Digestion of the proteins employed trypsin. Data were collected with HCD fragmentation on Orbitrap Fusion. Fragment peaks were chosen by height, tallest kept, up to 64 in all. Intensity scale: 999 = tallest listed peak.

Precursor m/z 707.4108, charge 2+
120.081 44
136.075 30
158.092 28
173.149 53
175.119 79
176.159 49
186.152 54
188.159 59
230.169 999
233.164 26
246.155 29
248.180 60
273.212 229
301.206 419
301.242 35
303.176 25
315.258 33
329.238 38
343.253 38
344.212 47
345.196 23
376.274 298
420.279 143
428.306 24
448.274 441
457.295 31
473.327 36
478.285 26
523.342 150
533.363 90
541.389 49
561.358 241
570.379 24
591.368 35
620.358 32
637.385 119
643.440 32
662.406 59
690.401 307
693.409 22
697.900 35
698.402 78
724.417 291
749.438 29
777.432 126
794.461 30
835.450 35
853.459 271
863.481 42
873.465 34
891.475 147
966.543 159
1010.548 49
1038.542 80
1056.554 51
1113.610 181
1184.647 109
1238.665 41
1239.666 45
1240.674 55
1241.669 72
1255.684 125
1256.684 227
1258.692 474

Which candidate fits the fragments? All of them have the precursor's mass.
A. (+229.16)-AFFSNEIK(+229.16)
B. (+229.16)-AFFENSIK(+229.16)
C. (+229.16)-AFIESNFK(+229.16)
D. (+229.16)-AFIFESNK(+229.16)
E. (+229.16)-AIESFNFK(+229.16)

C. Matches (b and y ions) = 6 for A, 6 for B, 14 for C, 8 for D and 8 for E.

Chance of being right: 0.99
Labelled peaks:
ion	m/z
immonium F	120.081
intact tag	230.169
a1	273.212
b1	301.206
y1	376.274
a2	420.279
b2	448.274
y2	523.342
a3	533.363
b3	561.358
y3-NH3	620.358
y3	637.385
a4	662.406
b4	690.401
precursor-H2O 2+	698.402
y4	724.417
a5	749.438
b5	777.432
y5-H2O	835.450
y5	853.459
a6	863.481
b6-H2O	873.465
b6	891.475
y6	966.543
a7	1010.548
b7	1038.542
y7	1113.610